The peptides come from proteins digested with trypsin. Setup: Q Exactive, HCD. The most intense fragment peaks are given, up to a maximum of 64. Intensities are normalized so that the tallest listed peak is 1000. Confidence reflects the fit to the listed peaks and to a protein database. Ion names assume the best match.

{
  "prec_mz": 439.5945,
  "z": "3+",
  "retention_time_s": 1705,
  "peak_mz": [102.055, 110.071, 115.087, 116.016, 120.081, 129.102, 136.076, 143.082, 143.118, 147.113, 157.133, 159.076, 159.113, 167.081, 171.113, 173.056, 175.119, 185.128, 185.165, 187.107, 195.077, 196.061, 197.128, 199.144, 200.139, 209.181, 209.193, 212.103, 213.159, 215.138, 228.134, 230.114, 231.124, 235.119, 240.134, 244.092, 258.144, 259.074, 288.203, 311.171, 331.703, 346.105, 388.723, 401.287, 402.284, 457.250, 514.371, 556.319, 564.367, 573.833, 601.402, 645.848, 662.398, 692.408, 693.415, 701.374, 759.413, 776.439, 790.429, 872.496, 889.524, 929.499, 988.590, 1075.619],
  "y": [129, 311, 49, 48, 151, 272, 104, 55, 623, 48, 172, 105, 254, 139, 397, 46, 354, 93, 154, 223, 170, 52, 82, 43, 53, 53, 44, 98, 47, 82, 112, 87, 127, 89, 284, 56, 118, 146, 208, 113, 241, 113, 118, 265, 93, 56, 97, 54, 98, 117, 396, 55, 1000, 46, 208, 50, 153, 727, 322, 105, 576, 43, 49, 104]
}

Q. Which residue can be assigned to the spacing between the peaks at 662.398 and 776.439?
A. gap=114.041; residue=asparagine (N); residue mass=114.043

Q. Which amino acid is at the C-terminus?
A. That is arginine (R).

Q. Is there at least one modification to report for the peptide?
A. Modifications to report: none.

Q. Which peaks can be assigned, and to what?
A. 175.119 -> y1, 402.284 -> y3, 662.398 -> y5, 331.703 -> y5 2+, 776.439 -> y6, 388.723 -> y6 2+, 889.524 -> y7, 988.590 -> y8, 1075.619 -> y9, 573.833 -> y10 2+, 171.113 -> b2, 759.413 -> y6-NH3, 872.496 -> y7-NH3, 311.171 -> b4-H2O, 143.118 -> a2, 115.087 -> int. AA-CO, 143.082 -> int. AA, 159.076 -> int. AS, 159.113 -> int. SV-CO, 185.165 -> int. VL-CO, 187.107 -> int. SV, 200.139 -> int. LN-CO, 212.103 -> int. NP, 213.159 -> int. VL, 228.134 -> int. LN, 230.114 -> int. AAS, 240.134 -> int. ASV-H2O, 258.144 -> int. ASV, 136.076 -> imm(Y)

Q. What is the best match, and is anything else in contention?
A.
1. VAASVLNPYVKR	0.99

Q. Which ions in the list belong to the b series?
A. b2.

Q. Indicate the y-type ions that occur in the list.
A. y1, y3, y5, y6, y7, y8, y9 and y10.

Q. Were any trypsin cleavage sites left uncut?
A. Yes: after K11 (1 in all).

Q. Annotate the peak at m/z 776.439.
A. m/z 776.439 corresponds to y6, i.e. the last 6 residues (NPYVKR), charge 1+.